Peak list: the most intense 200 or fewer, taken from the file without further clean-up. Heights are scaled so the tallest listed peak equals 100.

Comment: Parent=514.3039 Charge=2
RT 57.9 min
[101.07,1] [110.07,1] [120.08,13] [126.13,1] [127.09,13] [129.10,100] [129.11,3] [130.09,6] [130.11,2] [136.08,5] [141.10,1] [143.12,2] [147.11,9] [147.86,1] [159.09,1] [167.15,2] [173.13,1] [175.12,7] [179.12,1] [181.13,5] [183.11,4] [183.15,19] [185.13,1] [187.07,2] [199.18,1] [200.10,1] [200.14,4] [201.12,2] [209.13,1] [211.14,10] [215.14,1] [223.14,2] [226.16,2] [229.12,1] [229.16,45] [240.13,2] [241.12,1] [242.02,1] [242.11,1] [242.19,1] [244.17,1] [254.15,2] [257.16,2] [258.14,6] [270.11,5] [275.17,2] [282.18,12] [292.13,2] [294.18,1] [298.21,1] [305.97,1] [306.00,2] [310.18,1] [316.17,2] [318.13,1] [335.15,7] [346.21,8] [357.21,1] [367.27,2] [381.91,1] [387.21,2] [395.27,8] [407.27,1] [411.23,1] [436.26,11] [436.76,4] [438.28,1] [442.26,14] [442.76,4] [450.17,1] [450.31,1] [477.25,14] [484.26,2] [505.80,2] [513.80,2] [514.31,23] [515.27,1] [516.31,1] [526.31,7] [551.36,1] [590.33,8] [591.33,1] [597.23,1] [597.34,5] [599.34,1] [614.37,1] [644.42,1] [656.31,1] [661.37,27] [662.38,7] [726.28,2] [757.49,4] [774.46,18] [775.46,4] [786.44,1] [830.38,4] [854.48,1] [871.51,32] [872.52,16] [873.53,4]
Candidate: (+57.02)-VPLAIMAQK
Est. probability: 0.90
Mods: carbamidomethylation on the N-terminus; Share of listed intensity explained: 58%; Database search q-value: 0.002; Precursor neutral mass: 1026.593 Da; Order not fixed by the main ion series: none
Assignments: 147.11 y1, 275.17 y2, 346.21 y3, 477.25 y4, 590.33 y5, 661.37 y6, 774.46 y7, 871.51 y8, 436.26 y8^2, 254.15 b2, 438.28 b4, 551.36 b5, 130.09 y1-17, 257.16 y2-18, 258.14 y2-17, 854.48 y8-17, 129.10 a1, 226.16 a2, 183.15 int PL-28, 185.13 int LA, 200.10 int AQ, 211.14 int PL, 282.18 int PLA, 298.21 int LAI, 316.17 int AIM, 387.21 int AIMA, 395.27 int PLAI, 526.31 int PLAIM, 597.34 int PLAIMA, 101.07 Q immonium, 130.11 a1 M+1, 436.76 y8^2 M+1, 591.33 y5 M+1, 662.38 y6 M+1, 775.46 y7 M+1

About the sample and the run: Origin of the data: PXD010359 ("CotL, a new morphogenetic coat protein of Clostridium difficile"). The sample material stems from Clostridioides difficile 630. Recorded for this sample: strain: 630; material: spores; extract: total spore proteins, urea 8 M. For digestion, trypsin was used. Note that the data were acquired on Q Exactive HF with HCD fragmentation.